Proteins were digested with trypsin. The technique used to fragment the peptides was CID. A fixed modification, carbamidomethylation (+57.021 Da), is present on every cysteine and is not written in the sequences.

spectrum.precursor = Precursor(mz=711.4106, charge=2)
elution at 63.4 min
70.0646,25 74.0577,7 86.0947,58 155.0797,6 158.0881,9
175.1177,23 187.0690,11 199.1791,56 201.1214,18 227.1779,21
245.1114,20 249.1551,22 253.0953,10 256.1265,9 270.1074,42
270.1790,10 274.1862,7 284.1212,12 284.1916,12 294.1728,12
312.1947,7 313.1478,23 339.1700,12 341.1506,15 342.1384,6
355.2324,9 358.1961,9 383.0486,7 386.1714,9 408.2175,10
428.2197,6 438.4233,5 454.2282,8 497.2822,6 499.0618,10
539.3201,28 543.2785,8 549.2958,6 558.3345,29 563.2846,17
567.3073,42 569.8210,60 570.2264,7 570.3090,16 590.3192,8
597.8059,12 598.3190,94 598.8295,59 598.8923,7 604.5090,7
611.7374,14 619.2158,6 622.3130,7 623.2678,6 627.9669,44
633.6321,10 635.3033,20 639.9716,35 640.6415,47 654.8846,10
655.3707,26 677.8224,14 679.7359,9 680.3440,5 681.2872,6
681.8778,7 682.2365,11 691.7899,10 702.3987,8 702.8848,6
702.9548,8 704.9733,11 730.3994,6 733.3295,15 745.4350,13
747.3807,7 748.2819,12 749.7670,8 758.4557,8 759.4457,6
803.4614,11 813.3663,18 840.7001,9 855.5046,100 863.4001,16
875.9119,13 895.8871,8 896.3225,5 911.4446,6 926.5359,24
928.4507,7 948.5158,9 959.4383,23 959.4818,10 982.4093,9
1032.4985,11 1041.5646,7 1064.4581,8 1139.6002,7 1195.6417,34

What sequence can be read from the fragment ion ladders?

At charge 2+, a precursor m/z of 711.4106 gives a neutral mass of 1420.807 Da.

y ions: C-terminus first, starting mass water plus a proton (19.018):
y1 175.1177: +156.0999 = R
y2 274.1862: +99.0685 = V
y 558.3345: +284.1483 = a gap consistent with Q + R
y 758.4557: +200.1212 = a gap consistent with L/I + S, or T + V
y 855.5046: +97.0489 = P
y 926.5359: +71.0313 = A
y 1041.5646: +115.0287 = D
y 1195.6417: +154.0771 = a gap consistent with G + P
Difference between MH+ and the last y ion: 226.17 = perhaps L/I + L/I

From a start of one proton (1.007), the b ions read from the N-terminal end:
b2 227.1779: +226.1706 = perhaps L/I + L/I
b3 284.1916: +57.0137 = G
b 567.3073: +283.1157 = a gap consistent with P + W

Given the precursor mass, the b ion at 284.1916 and the y ion at 1041.5646 break bonds that are 97.07 apart: P

These singly charged ions give only part of the sequence: [226.1706 Da]GPDAP[200.1212 Da][284.1483 Da]VR.

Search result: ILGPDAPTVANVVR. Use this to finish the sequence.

The gap of 226.1706 is IL, calculated 226.168.
The gap of 200.1212 is TV, calculated 200.116.
The gap of 284.1483 is ANV, calculated 284.148.
Whole peptide: calculated 1420.804 Da, measured 1420.807.

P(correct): 0.99
Annotation: {"immonium P": 70.06, "immonium L/I": 86.09, "y1": 175.12, "a2": 199.18, "b2": 227.18, "int GPD": 270.11, "y2": 274.19, "int PDA": 284.12, "b3": 284.19, "a6": 539.32, "b6-H2O": 549.30, "y5": 558.33, "b6": 567.31, "y11++": 569.82, "y12++": 598.32, "parent-H2O++": 702.40, "parent-NH3++": 702.88, "y7": 758.46, "y8": 855.50, "y9": 926.54, "y10": 1041.56, "y12": 1195.64}